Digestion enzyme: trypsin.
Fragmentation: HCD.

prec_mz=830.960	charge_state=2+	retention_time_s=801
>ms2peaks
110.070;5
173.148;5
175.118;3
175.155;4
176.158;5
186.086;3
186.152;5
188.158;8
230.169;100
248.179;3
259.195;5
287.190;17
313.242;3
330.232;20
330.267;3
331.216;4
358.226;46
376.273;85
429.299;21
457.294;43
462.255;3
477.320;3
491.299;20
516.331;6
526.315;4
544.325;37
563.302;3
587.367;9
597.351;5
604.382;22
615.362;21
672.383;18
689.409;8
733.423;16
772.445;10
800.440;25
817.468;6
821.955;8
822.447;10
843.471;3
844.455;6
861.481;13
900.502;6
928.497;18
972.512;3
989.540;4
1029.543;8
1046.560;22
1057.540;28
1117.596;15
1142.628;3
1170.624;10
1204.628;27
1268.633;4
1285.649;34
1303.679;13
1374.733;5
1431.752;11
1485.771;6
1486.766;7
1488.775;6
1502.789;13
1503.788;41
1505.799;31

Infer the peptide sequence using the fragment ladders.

The precursor, m/z 830.960 with charge state 2+, has neutral mass 1659.905 Da.

y ions read from the C-terminal end; the starting point is water plus a proton (19.018):
y1 376.273: +357.255 = K(+229.16)
y2 491.299: +115.026 = D
y3 604.382: +113.083 = L/I
y4 733.423: +129.041 = E
y5 861.481: +128.058 = Q
y6 989.540: +128.059 = Q
y7 1046.560: +57.020 = G
y8 1117.596: +71.036 = A
y9 1204.628: +87.032 = S
y11 1374.733: +170.105 = a gap consistent with A + V, or G + L/I
Gap from the last y ion to MH+: 286.18 = G with the terminal +229.16

Stepping through the b ions from the N-terminus, beginning from a proton (1.007):
b1 287.190: +286.183 = G with the terminal +229.16
b2 358.226: +71.036 = A
b3 457.294: +99.068 = V
b4 544.325: +87.031 = S
b5 615.362: +71.037 = A
b6 672.383: +57.021 = G
b7 800.440: +128.057 = Q
b8 928.497: +128.057 = Q
b9 1057.540: +129.043 = E
b10 1170.624: +113.084 = L/I
b11 1285.649: +115.025 = D
Whole peptide (MH+, less water) minus the last b ion: 357.25 = K(+229.16)

Answer: the peptide is (tmt)-GAVSAGQQELDK(tmt), with calculated mass 1659.920 Da. The mass differences alone cannot distinguish L from I.

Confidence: high, 99%
Ions assigned: internal GQ = 186.09; whole tag = 230.17; a1 = 259.20; b1 = 287.19; a2 = 330.23; b2 = 358.23; y1 = 376.27; a3 = 429.30; b3 = 457.29; y2 = 491.30; a4 = 516.33; b4-H2O = 526.32; b4 = 544.33; a5 = 587.37; b5-H2O = 597.35; y3 = 604.38; b5 = 615.36; b6 = 672.38; y4 = 733.42; a7 = 772.45; b7 = 800.44; prec-H2O 2+ = 821.96; prec-NH3 2+ = 822.45; y5-H2O = 843.47; y5-NH3 = 844.46; y5 = 861.48; a8 = 900.50; b8 = 928.50; y6-NH3 = 972.51; y6 = 989.54; a9 = 1029.54; y7 = 1046.56; b9 = 1057.54; y8 = 1117.60; a10 = 1142.63; b10 = 1170.62; y9 = 1204.63; b11-NH3 = 1268.63; b11 = 1285.65; y11 = 1374.73